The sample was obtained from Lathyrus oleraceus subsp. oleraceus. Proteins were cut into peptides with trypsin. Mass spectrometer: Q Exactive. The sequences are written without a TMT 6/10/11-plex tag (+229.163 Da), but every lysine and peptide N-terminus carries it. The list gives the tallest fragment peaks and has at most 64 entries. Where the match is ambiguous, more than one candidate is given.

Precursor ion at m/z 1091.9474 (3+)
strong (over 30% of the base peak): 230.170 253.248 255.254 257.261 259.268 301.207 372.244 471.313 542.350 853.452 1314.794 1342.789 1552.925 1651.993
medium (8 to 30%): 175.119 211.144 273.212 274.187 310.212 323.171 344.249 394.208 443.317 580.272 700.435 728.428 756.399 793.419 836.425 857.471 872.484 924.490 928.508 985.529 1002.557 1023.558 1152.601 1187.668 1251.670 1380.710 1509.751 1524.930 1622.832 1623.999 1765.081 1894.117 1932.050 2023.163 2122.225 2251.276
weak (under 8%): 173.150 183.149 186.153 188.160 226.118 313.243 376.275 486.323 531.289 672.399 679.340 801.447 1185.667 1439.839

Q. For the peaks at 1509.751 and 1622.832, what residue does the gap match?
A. Gap: 113.081 | Match: leucine or isoleucine (L/I) | Residue mass: 113.084

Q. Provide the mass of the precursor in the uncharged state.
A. (m/z − 1.00728) × 3 = 3272.820 Da.

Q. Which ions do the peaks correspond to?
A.
y1	175.119
y2	274.187
y5	531.289
y7	756.399
y8	853.452
y9	924.490
y10	1023.558
y11	1152.601
y12	1251.670
y13	1380.710
y14	1509.751
y15	1622.832
y18	1932.050
b1	301.207
b2	372.244
b3	471.313
b4	542.350
b5	728.428
b6	857.471
b7	928.508
b8	985.529
b9	1342.789
b10	1439.839
b11	1552.925
b12	1651.993
b13	1765.081
b14	1894.117
b15	2023.163
b16	2122.225
b17	2251.276
y8-NH3	836.425
a1	273.212
a2	344.249
a3	443.317
a5	700.435
a9	1314.794
a11	1524.930
a12	1623.999
internal-PL-CO	183.149
internal-PL	211.144
internal-PQ	226.118
internal-PLV	310.212
internal-PPQ	323.171
internal-APPQ	394.208
internal-AGK	486.323
internal-PPQAGE	580.272
whole tag	230.170

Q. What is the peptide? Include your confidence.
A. AAVAWEAGKPLVIEEVEVAPPQAGEVR, probability 99%

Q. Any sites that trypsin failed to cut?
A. None were missed.

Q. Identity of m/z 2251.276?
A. For m/z 2251.276, the assignment is b17: the first 17 residues (AAVAWEAGKPLVIEEVE), charge 1+.

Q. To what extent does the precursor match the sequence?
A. The m/z calculates to 1091.9464, so the error is +0.9 ppm.